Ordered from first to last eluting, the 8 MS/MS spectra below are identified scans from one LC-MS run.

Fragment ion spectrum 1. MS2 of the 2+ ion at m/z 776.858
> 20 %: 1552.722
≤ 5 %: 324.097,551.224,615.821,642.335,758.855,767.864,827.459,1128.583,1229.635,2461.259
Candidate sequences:
- C(+57.02)YTTAEGKPTEAPK | fairly high
Cleavages seen: 4 of 13
Taxon: Periconia digitata
Residues whose order the peaks leave open: C1-Y2, T4-E6, G7-K8, P9-K14
Peak labels:
324.097	b2
642.335	y6
767.864	precursor-H2O^2+
827.459	y8
1128.583	y11
1229.635	y12
1552.722	precursor

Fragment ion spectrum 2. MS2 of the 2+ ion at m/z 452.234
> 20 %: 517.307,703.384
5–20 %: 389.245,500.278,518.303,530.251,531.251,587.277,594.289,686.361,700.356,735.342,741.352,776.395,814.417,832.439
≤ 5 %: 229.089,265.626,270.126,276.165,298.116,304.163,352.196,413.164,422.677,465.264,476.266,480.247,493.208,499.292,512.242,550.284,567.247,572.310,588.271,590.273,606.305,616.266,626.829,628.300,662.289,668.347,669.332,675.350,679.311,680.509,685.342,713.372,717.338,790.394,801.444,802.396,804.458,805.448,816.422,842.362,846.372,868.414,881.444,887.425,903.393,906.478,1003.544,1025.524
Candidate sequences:
- AEWQITR | high
Cleavages seen: 4 of 6
Taxon: Periconia digitata
Residues whose order the peaks leave open: A1-E2, T6-R7
Peak labels:
276.165	y2
352.196	y5^2+
389.245	y3
499.292	y4-H2O
500.278	y4-NH3
517.307	y4
628.300	b5
686.361	y5-NH3
703.384	y5
814.417	y6-H2O

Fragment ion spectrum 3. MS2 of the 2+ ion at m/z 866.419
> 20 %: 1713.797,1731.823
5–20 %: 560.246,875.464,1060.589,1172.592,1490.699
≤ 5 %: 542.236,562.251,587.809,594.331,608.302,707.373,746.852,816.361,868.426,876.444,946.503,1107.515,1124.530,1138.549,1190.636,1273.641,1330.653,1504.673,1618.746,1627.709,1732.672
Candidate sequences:
- LQC(+57.02)GTPEAPAVC(+57.02)LTSK | high
Cleavages seen: 9 of 15
Taxon: Periconia digitata
Residues whose order the peaks leave open: P6-E7, P9-A10, C12-K16
Peak labels:
542.236	b5-H2O
560.246	b5
608.302	y5
707.373	y6
875.464	y8
946.503	y9
1107.515	b11-NH3
1124.530	b11
1172.592	y11
1273.641	y12
1330.653	y13
1490.699	y14
1618.746	y15
1731.823	precursor

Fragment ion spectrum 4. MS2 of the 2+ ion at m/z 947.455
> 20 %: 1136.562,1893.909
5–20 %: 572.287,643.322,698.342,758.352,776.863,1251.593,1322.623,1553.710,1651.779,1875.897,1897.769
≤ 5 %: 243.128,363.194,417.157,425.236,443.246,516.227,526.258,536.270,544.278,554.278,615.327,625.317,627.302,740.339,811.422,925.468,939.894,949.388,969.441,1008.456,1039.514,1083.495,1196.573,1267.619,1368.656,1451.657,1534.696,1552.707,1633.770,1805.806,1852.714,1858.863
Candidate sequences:
- ELVTEADPNGGIATYSTR | high
Cleavages seen: 13 of 17
Taxon: Periconia digitata
Residues whose order the peaks leave open: E1-L2, S16-R18
Peak labels:
243.128	b2
363.194	y3
417.157	internal-TEAD
425.236	b4-H2O
443.246	b4
526.258	y4
554.278	b5-H2O
572.287	b5
615.327	a6
625.317	b6-H2O
627.302	y5
643.322	b6
698.342	y6
740.339	b7-H2O
758.352	b7
776.863	y15^2+
811.422	y7
925.468	y9
969.441	b9
1008.456	b10-H2O
1039.514	y10
1083.495	b11
1136.562	y11
1196.573	b12
1251.593	y12
1267.619	b13
1322.623	y13
1368.656	b14
1451.657	y14
1534.696	y15-H2O
1552.707	y15
1553.710	y15 M+1
1633.770	y16-H2O
1651.779	y16
1893.909	precursor

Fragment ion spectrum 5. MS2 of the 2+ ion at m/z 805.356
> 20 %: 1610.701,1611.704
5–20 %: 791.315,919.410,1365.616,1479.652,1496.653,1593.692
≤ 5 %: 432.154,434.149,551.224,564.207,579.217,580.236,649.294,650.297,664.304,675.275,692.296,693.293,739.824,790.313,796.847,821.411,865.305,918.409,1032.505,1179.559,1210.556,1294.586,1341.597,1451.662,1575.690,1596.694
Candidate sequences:
- NMADFIKPEYMHN | fairly high
Cleavages seen: 4 of 12
Taxon: Periconia digitata
Residues whose order the peaks leave open: N1-D4, P8-N13
Peak labels:
432.154	b4
551.224	a5
579.217	b5
664.304	a6
675.275	b6-NH3
692.296	b6
739.824	y12-NH3^2+
790.313	y6
796.847	precursor-NH3^2+
918.409	y7

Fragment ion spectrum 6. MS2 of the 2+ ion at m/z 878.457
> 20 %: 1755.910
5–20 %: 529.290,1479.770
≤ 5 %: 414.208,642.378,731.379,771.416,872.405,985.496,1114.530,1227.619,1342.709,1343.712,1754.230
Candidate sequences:
- YIHSEELLEIPEGVK | fairly high
Cleavages seen: 6 of 14
Taxon: Periconia digitata
Residues whose order the peaks leave open: Y1-I2, S4-L7, P11-K15
Peak labels:
414.208	b3
529.290	y5
642.378	y6
731.379	y13-H2O^2+
771.416	y7
872.405	b7
985.496	b8
1114.530	b9
1227.619	b10
1342.709	y12
1343.712	y12 M+1
1479.770	y13
1755.910	precursor

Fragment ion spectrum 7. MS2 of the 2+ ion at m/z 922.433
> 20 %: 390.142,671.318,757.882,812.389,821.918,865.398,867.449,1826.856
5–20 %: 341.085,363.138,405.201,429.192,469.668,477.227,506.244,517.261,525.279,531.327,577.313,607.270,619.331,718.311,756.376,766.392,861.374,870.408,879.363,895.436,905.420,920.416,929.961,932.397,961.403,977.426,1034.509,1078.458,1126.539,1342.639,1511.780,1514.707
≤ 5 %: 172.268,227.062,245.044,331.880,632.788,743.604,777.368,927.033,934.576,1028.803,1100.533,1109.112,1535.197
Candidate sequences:
- NSMGLSQC(+57.02)VTFLTETR | fairly high
Cleavages seen: 10 of 15
Taxon: Periconia digitata
Residues whose order the peaks leave open: S2-M3, S6-Q7, C8-V9, E14-R16
Peak labels:
390.142	b4
405.201	y3
506.244	y4
619.331	y5
671.318	y11^2+
718.311	b7
756.376	y13^2+
766.392	y6
865.398	y15^2+
867.449	y7
977.426	b9
1078.458	b10
1126.539	y9

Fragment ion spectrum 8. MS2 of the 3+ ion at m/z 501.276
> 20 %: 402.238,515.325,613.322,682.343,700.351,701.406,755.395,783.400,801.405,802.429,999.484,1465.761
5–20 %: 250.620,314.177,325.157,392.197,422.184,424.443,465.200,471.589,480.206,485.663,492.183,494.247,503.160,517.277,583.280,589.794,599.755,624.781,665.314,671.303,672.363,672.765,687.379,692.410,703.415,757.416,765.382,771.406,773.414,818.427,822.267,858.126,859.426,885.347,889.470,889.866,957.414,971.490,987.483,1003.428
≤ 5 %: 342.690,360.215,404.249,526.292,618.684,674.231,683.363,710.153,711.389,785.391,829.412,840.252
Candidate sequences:
- LRDDLSTWLNLR | fairly high
Cleavages seen: 6 of 11
Taxon: Periconia digitata
Residues whose order the peaks leave open: L1-D4, N10-R12
Peak labels:
250.620	b4^2+
342.690	y5-NH3^2+
392.197	b7-H2O^2+
402.238	y3
494.247	b8^2+
515.325	y4
613.322	b5
672.363	a6
682.343	b6-H2O
700.351	b6
701.406	y5
773.414	a7
783.400	b7-H2O
801.405	b7
889.470	y7
987.483	b8

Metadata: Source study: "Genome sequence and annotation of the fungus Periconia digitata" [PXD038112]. The sample originates from Periconia digitata. Conditions of this sample: strain: Y3 (CNCM I-4278); material: mycelium. The digesting enzyme was trypsin. Acquired on timsTOF Pro.